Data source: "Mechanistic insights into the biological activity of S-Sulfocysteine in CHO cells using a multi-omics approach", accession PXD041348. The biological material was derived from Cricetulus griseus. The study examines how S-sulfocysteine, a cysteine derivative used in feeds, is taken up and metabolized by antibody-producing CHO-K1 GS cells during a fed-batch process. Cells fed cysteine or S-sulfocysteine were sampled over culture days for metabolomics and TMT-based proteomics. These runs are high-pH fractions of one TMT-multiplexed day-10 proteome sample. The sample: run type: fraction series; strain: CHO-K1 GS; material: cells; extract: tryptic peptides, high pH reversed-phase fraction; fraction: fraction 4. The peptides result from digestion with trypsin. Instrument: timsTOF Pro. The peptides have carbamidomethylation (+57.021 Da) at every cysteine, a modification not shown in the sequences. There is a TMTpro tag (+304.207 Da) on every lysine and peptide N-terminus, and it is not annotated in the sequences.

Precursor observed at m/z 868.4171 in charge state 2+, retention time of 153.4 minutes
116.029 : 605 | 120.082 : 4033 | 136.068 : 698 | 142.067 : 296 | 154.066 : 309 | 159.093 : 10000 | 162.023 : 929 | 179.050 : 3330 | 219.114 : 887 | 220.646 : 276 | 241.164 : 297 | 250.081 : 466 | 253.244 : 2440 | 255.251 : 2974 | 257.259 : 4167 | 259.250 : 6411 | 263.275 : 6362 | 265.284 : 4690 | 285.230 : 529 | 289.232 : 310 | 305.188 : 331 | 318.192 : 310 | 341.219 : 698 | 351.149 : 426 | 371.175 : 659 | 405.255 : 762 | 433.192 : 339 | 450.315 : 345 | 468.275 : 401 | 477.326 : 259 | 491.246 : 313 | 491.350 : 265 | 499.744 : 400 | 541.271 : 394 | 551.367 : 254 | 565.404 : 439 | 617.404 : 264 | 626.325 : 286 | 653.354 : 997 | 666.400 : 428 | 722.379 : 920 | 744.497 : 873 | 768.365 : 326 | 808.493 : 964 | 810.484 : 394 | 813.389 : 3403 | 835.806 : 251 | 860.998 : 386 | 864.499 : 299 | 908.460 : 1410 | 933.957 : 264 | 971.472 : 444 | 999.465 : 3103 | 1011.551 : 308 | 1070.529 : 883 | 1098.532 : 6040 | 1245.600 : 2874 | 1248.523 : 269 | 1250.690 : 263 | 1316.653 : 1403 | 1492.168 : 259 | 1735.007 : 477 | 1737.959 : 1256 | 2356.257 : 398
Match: YGQCWVFAAVAC
Est. probability: 0.99
Calculated mass: 1734.8183 Da
Precursor mass error: +0.8 ppm
Bond coverage: 9 of 11
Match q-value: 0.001
Species: Cricetulus griseus
Neutral mass: 1734.820 Da
Order not shown by the fragments: G2-Q3, A9-V10
Assignments: immonium W = 159.093, b6 = 1098.532, immonium F = 120.082, b4 = 813.389, y1 = 179.050, b5 = 999.465, b7 = 1245.600, b8 = 1316.653, b3 = 653.354, internal-FA = 219.114, y2 = 250.081, a5 = 971.472, b1 = 468.275